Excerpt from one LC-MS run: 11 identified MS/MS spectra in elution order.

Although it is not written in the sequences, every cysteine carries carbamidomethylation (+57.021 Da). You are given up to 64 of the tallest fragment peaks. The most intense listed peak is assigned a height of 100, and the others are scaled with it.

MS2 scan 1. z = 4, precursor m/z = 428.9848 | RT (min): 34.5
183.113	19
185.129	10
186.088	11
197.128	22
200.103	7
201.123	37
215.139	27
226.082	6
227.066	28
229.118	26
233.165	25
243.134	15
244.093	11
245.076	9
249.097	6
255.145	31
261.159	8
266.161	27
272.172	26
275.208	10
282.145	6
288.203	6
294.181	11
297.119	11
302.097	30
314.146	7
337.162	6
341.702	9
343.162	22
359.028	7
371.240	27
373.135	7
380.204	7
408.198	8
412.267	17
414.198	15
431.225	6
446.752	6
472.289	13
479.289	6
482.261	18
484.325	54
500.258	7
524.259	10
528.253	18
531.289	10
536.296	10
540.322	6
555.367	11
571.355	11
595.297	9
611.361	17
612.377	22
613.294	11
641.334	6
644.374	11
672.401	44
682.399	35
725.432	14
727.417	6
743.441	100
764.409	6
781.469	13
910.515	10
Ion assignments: y2 +KK 275.208; y3 +H 412.267; y4 +Q 540.322; y5 +A 611.361; y6 +A 682.399; y6++ 341.702; y7 +V 781.469; y7+++ 261.159; y8 +E 910.515; b2 +VE 229.118; b3 +N 343.162; b4 +A 414.198; y8-H2O++ 446.752; a2 201.123; internal NAQ 314.146; internal AQH 337.162; internal AAQH 408.198
Leading candidate: VENAQFLEVAAQHKK isolated at M+1, probability 99%
Modified residues: none
Share of listed intensity explained: 24%
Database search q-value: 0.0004

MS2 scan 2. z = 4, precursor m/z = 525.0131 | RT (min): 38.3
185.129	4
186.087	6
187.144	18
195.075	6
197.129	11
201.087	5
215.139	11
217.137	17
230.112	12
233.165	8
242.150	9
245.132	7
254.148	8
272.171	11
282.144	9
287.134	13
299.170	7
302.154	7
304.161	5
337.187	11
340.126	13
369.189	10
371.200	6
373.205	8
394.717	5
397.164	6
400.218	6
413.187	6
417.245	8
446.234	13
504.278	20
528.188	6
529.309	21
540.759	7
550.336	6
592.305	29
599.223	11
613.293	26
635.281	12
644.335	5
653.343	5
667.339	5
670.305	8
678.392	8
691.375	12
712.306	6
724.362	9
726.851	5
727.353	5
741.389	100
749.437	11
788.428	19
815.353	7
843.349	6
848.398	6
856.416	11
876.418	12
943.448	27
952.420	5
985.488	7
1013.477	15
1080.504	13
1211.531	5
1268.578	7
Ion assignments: y3 +PEK 373.205; y4 +R 529.309; y6 +PD 741.389; y6++ 371.200; y7 +D 856.416; y8 +S 943.448; y9 +H 1080.504; y9++ 540.759; y11 +GM 1268.578; y12++ +A 670.305; b2 +IT 215.139; b4 +QG 400.218; b14++ 726.851; y6-NH3 724.362; b2-H2O 197.129; a2 187.144; internal LAG 242.150; internal TQG 287.134; internal QGI 299.170; internal GIM 302.154; internal HSD 340.126; internal PDR 369.189; internal AGMH 397.164; b14++ iso1 727.353
Leading candidate: ITQGIMLAGMHSDPDRPEK isolated at M+1, probability 99%
Modified residues: none
Share of listed intensity explained: 47%
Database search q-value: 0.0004
Protein match: Dynein heavy chain, cytoplasmic (LMXM_25_0980, E9AXH6)

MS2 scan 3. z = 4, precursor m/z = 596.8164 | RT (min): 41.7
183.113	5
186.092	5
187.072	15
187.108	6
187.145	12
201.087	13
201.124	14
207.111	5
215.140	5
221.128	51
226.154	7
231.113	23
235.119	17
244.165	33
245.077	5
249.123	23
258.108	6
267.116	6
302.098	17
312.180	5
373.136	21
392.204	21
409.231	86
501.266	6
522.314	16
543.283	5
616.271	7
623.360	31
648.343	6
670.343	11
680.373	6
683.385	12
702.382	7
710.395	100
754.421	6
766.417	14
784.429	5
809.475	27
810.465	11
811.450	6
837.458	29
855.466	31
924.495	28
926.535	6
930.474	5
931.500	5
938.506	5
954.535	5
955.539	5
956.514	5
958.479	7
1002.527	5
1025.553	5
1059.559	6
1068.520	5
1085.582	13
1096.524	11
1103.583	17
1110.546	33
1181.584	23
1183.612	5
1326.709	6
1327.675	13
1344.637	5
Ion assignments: y2 +HR 312.180; y3 +P 409.231; y4 +L 522.314; y5 +T 623.360; y6 +S 710.395; y7 +V 809.475; y8 +D 924.495; y10 +GE 1110.546; y11 +A 1181.584; b2 +FT 249.123; b6 648.343; b9 +PSV 931.500; b10 +A 1002.527; b11 +T 1103.583; y3-NH3 392.204; y21-NH3++ 1059.559; b2-H2O 231.113; b11-H2O 1085.582; b11-H2O++ 543.283; a2 221.128; internal TV-H2O 183.113; internal GE 187.072; internal SV 187.108; internal TL-CO 187.145; internal TV 201.124; internal TL 215.140; internal PH 235.119; internal ED 245.077; internal AGE 258.108; internal GED 302.098; internal AGED 373.136
Leading candidate: FTATARPSVATVAGEDVSTLPHR isolated at M+1, probability 99%
Modified residues: none
Share of listed intensity explained: 68%
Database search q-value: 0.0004
Protein match: Leucine-rich repeat protein (LRRP) (LMXM_17_0900, E9AR63)

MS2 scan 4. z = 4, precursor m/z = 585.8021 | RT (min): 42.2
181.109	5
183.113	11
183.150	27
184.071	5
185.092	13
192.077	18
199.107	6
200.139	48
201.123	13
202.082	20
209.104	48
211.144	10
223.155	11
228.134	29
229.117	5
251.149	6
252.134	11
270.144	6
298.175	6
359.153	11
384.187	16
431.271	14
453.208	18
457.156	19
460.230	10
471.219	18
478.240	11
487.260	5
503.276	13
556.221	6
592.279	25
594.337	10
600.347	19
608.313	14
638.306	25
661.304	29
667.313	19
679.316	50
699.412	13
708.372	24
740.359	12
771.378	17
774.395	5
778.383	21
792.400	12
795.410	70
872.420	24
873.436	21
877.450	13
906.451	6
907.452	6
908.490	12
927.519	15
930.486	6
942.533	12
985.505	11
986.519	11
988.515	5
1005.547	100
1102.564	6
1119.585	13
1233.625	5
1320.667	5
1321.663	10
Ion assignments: y4 431.271; y5 +Y 594.337; y6 +N 708.372; y7 +S 795.410; y8 +I 908.490; y9 +P 1005.547; y9++ 503.276; y10 +N 1119.585; y11 +N 1233.625; y12 +S 1320.667; y14++ +NL 774.395; b2 +AH 209.104; b5 +PTA 478.240; b6 +N 592.279; b7 +S 679.316; b8 +L 792.400; b9 +N 906.451; b17++ 873.436; y7-NH3 778.383; y9-NH3 988.515; y10-NH3 1102.564; y11-H2O++ 608.313; b5-H2O 460.230; b7-H2O 661.304; a2 181.109; internal SL-H2O 183.113; internal PI-CO 183.150; internal NS-H2O 184.071; internal PT 199.107; internal LN-CO 200.139; internal SL 201.123; internal NS 202.082; internal PI 211.144; internal LN 228.134; internal PTA-H2O 252.134; internal PTA 270.144; internal PIS 298.175; internal PTAN 384.187; internal PTANS 471.219; b9 iso1 907.452; y12 iso1 1321.663
Leading candidate: AHPTANSLNLSNNPISNYAGRK isolated at M+1, probability 99%
Modified residues: none
Share of listed intensity explained: 72%
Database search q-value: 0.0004
Protein match: Cyclic nucleotide-binding domain-containing protein (LMXM_13_0160, E9AP50)

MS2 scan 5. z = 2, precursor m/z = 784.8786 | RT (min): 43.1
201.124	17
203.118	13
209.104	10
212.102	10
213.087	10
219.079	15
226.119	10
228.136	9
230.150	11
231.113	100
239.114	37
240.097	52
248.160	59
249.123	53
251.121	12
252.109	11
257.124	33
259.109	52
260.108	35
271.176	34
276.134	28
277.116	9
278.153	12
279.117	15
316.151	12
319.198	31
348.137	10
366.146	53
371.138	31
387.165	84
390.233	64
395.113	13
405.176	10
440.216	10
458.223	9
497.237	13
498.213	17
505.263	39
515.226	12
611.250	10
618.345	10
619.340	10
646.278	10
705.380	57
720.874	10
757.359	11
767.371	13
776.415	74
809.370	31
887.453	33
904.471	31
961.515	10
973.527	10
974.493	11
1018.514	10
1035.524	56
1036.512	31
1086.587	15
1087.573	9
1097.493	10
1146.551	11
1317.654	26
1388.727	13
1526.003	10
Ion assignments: y2 +TK 248.160; y3 +A 319.198; y4 +A 390.233; y5 +D 505.263; y6 +L 618.345; y7 +S 705.380; y8 +A 776.415; y9 +Q 904.471; y10 +M 1035.524; b2 +EF 277.116; b3 +Q 405.176; y2-H2O 230.150; y9-NH3 887.453; y11-NH3 1146.551; b2-H2O 259.109; b3-H2O 387.165; b4-H2O 515.226; a2 249.123; internal SL 201.124; internal QQ 257.124; internal QM 260.108; internal FQ 276.134; internal SLD 316.151
Leading candidate: EFQQMQASLDAATK isolated at M+1, probability 99%
Modified residues: none
Share of listed intensity explained: 52%
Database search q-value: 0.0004
Protein match: Kinesin motor domain-containing protein (LMXM_36_5150, E9ATU9)

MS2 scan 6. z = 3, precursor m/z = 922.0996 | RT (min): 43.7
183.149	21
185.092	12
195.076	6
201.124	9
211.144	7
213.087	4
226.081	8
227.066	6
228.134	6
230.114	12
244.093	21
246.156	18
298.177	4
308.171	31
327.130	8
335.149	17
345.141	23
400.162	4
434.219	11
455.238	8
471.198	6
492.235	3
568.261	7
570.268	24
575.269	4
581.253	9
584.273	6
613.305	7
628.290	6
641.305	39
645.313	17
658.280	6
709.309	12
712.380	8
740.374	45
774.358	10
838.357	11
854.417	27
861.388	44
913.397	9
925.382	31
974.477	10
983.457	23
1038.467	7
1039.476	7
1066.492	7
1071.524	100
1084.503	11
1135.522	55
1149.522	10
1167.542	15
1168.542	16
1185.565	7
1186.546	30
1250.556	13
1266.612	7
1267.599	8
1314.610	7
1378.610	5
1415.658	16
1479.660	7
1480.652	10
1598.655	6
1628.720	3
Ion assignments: y2 +CR 335.149; y3 +V 434.219; y4 +M[Oxidation] 581.253; y5 +Q 709.309; y6 +E 838.357; y7 +S 925.382; y8 +I 1038.467; y9 +P 1135.522; y9++ 568.261; y10 +D 1250.556; y11 +Q 1378.610; y12 +T 1479.660; b3 +VAH 308.171; b4 +F 455.238; b5 +D 570.268; b6 +A 641.305; b7 +V 740.374; b8 +N 854.417; b9 +E 983.457; b9++ 492.235; b10 +T 1084.503; b11 +T 1185.565; y5-CH4SO 645.313; y6-CH4SO 774.358; y7-CH4SO 861.388; y8-CH4SO 974.477; y9-CH4SO 1071.524; y10-CH4SO 1186.546; y11-CH4SO 1314.610; y12-CH4SO 1415.658; b10-H2O 1066.492; b11-H2O 1167.542; b11-NH3 1168.542; b11-H2O++ 584.273; b12-H2O 1266.612; b12-NH3 1267.599; a6 613.305; a7 712.380; internal PI-CO 183.149; internal DP-CO 185.092; internal TV 201.124; internal PI 211.144; internal DP 213.087; internal NE-H2O 226.081; internal TQ 230.114; internal NE 244.093; internal PIS 298.177; internal NET-H2O 327.130; internal NET 345.141; internal HFD 400.162; internal AHFD 471.198; y8 iso1 1039.476; y12 iso1 1480.652
Leading candidate: VAHFDAVNETTVTQDPISEQM[Oxidation]VCR isolated at M+1, probability 99%
Modified residues: oxidation on M21
Share of listed intensity explained: 92%
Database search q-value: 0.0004
Protein match: Flagellar attachment zone protein 1 conserved domain-containing protein (LMXM_26_1960, E9AYH6)

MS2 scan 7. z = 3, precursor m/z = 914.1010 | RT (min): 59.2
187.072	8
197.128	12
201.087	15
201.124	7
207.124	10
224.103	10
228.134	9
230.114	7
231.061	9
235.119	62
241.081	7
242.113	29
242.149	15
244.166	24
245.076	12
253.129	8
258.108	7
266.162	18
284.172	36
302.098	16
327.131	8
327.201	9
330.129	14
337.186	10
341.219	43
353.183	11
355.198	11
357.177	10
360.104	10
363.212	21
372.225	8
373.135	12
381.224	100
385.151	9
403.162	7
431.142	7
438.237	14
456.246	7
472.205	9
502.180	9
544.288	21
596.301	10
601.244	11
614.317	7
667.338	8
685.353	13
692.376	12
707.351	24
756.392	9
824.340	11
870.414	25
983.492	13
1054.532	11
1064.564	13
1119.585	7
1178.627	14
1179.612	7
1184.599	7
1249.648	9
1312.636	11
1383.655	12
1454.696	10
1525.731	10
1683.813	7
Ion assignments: y2 +HK 284.172; y3 +P 381.224; y4 +Y 544.288; y5 +Y 707.351; y6 +Y 870.414; y7 +L 983.492; y8 +A 1054.532; y11 +AEE 1383.655; y12 +A 1454.696; y13 +A 1525.731; y15 +SA 1683.813; b3 +VAA 242.149; b4 +D 357.177; b5 +D 472.205; b6 +E 601.244; y2-H2O 266.162; y3-H2O 363.212; b9-H2O 824.340; internal PGS-H2O 224.103; internal SAA 230.114; internal PGS 242.113; internal AAD 258.108; internal ADD 302.098; internal AEE 330.129; internal PGSL 355.198; internal DDE 360.104; internal AADD 373.135; internal ADDE 431.142; internal PGSLT 456.246
Leading candidate: VAADDEPGSLTSAAAAEEALYYYPHK isolated at M+1, probability 99%
Modified residues: none
Share of listed intensity explained: 53%
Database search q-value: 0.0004
Protein match: Chorein N-terminal domain-containing protein (LMXM_16_0780, E9AQN7)

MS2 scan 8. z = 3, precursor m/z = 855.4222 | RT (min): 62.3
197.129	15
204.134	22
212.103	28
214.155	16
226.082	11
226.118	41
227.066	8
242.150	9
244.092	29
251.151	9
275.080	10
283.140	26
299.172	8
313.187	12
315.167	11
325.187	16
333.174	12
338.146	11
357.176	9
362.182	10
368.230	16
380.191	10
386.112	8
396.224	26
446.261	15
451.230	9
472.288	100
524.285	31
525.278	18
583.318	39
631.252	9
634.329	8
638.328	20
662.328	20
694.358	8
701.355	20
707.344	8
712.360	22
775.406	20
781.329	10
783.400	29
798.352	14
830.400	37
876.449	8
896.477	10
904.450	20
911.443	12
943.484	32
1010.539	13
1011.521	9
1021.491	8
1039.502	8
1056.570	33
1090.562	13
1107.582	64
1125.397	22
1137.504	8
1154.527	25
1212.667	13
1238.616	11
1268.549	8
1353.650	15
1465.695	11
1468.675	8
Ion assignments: y2 +GK 204.134; y3 +E 333.174; y4 +L 446.261; y5 +H 583.318; y6 +E 712.360; y7 +A 783.400; y8 +L 896.477; y9 +N 1010.539; y10 +P 1107.582; y11 +M 1238.616; y12 +D 1353.650; b4 396.224; y3-H2O 315.167; y6-H2O 694.358; y10-NH3 1090.562; a4 368.230; internal PQG 283.140; internal QGL 299.172; internal PNL 325.187; internal AEH 338.146; internal LQD 357.176; internal EHL-H2O 362.182; internal EHL 380.191; internal LAEH 451.230; internal PQGLQ 524.285; internal PQGLQN 638.328; internal PNLAEH 662.328
Leading candidate: VAPQGLQNCLQDMPNLAEHLEGK isolated at M+2, probability 95%
Modified residues: only the fixed ones
Share of listed intensity explained: 43%
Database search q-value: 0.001
Protein match: Eukaryotic translation initiation factor 3 subunit 8 (LMXM_36_6980, E9AUD5)

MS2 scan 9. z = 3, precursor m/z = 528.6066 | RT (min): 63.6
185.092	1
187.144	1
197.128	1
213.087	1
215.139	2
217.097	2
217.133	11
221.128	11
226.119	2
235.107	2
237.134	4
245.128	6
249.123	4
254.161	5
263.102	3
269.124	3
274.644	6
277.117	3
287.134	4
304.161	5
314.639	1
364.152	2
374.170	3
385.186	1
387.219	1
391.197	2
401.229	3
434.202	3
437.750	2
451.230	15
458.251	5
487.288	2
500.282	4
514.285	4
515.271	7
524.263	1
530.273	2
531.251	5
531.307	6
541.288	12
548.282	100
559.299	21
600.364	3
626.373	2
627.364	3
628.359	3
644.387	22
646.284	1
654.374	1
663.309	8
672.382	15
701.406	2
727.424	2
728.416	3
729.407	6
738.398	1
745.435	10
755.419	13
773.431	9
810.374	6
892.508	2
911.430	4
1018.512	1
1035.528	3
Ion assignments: y2 +ER 304.161; y3 +F 451.230; y3++ 226.119; y4 +P 548.282; y4++ 274.644; y5 +D 663.309; y6 +F 810.374; y7 +T 911.430; b2 +RP 254.161; b3 +F 401.229; b4 +G 458.251; b5 +T 559.299; b6 +L 672.382; b7 +T 773.431; b7++ 387.219; b9 +FD 1035.528; y2-NH3 287.134; y3-NH3 434.202; y4-H2O 530.273; y4-NH3 531.251; y5-NH3 646.284; b2-NH3 237.134; b5-H2O 541.288; b6-H2O 654.374; b7-H2O 755.419; a5 531.307; a6 644.387; a7 745.435; internal DP-CO 185.092; internal TL-CO 187.144; internal TL-H2O 197.128; internal DP 213.087; internal TL 215.139; internal PF-CO 217.133; internal TF-CO 221.128; internal FD-CO 235.107; internal PF 245.128; internal TF 249.123; internal FD 263.102; internal FE 277.117; internal TFD 364.152; internal PFE 374.170
Leading candidate: RPFGTLTFDPFER isolated at M+1, probability 99%
Modified residues: none
Share of listed intensity explained: 86%
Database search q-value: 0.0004
Protein match: Dynein heavy chain (LMXM_33_3880, E9B5I1)

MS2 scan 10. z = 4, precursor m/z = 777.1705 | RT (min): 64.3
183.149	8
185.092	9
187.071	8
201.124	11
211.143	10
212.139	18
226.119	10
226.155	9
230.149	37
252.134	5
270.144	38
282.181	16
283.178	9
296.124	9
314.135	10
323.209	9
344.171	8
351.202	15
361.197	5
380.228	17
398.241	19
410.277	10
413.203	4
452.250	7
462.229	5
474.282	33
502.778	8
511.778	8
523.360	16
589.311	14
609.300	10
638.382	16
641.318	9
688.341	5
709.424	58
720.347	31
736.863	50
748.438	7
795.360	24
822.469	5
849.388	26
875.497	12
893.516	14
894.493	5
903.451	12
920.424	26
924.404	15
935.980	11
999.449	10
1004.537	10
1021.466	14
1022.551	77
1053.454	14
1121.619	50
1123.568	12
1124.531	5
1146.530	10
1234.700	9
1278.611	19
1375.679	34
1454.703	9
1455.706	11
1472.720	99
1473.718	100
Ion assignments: y2 +WR 361.197; y3 +L 474.282; y4 +D 589.311; y5 +M 720.347; y6 +E 849.388; y7 +A 920.424; y8 +T 1021.466; y11 +GVT 1278.611; y12 +P 1375.679; y12++ 688.341; y13 +P 1472.720; y13++ 736.863; b2 +KP 226.155; b4 +LA 410.277; b5 +I 523.360; b6 +D 638.382; b7 +A 709.424; b9 +PS 893.516; b10 +E 1022.551; b10++ 511.778; b11 +V 1121.619; b12 +L 1234.700; y2-NH3 344.171; y13-H2O 1454.703; y13-NH3 1455.706; b9-H2O 875.497; b10-H2O 1004.537; b10-H2O++ 502.778; internal PL-CO 183.149; internal PS 185.092; internal DA 187.071; internal VT 201.124; internal PL 211.143; internal TK-H2O 212.139; internal TK 230.149; internal PPG 252.134; internal PAT 270.144; internal PLA 282.181; internal PSE-H2O 296.124; internal PSE 314.135; internal KPP 323.209; internal PPGV 351.202; internal KPPG 380.228; internal PATK 398.241; internal PSEV 413.203; internal PPGVT 452.250; y13 iso1 1473.718
Leading candidate: KPLAIDAPSEVLPATKPPGVTTAEMDLWR isolated at M+2, probability 99%
Modified residues: none
Share of listed intensity explained: 86%
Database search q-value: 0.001
Protein match: CCR4-NOT transcription complex subunit 1 (LMXM_21_0800, E9AV48)

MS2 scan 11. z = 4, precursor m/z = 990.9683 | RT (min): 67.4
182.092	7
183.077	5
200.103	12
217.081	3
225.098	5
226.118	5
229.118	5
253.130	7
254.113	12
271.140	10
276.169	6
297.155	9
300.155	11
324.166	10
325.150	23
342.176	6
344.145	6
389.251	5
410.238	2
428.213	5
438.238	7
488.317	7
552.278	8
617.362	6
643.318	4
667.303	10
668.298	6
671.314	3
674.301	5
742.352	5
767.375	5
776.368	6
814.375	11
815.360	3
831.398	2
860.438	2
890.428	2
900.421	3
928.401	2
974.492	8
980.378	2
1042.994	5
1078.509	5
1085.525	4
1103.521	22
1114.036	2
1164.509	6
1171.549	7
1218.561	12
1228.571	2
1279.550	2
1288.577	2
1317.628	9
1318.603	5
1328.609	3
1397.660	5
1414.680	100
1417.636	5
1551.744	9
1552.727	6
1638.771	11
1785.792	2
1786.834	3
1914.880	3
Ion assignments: y2 +TR 276.169; y3 +L 389.251; y4 +V 488.317; y5 +E 617.362; y7 +NE 860.438; y8 +N 974.492; y9 +E 1103.521; y9++ 552.278; y10 +D 1218.561; y11 +V 1317.628; y12 +P 1414.680; y13 +H 1551.744; y13++ 776.368; y14 +S 1638.771; y16 +EF 1914.880; y18++ +GI 1042.994; y19++ +A 1078.509; y20++ +A 1114.036; y21++ +D 1171.549; b2 +QA 200.103; b3 +A 271.140; b4 +A 342.176; y9-H2O 1085.525; y12-NH3 1397.660; y13-H2O++ 767.375; b2-H2O 182.092; b2-NH3 183.077; b3-H2O 253.130; b3-NH3 254.113; b4-H2O 324.166; b4-NH3 325.150; b5-NH3 438.238; b7-H2O 667.303; b7-NH3 668.298; b8-H2O 814.375; b8-NH3 815.360; b12-NH3 1288.577; b17-H2O 1786.834; internal ES 217.081; internal SH 225.098; internal LD 229.118; internal ALD 300.155; internal LDD 344.145
Leading candidate: QAAALDDFKESEEALDAAGIEFSHPVDENNEEVLTR isolated at M+1, probability 99%
Modified residues: none
Share of listed intensity explained: 84%
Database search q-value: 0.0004

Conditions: The sample material stems from Leishmania mexicana MHOM/GT/2001/U1103. Promastigotes extracted with 1% octylglucoside, then 1M NaCl; flagellar skeletons purified by sucrose gradient centrifugation; FASP tryptic digestion; LC-MS/MS on Q Exactive; label-free quantitation (SINQ). The sample: strain: MHOM/GT/2001/U1103 Cas9 T7; material: flagellar skeletons (axonemes) of promastigotes; genotype: parental (Cas9 T7); extract: detergent- and salt-insoluble flagellar skeleton fraction. Digestion protease: trypsin. Peptides were fragmented with HCD and the spectra were recorded on Q Exactive.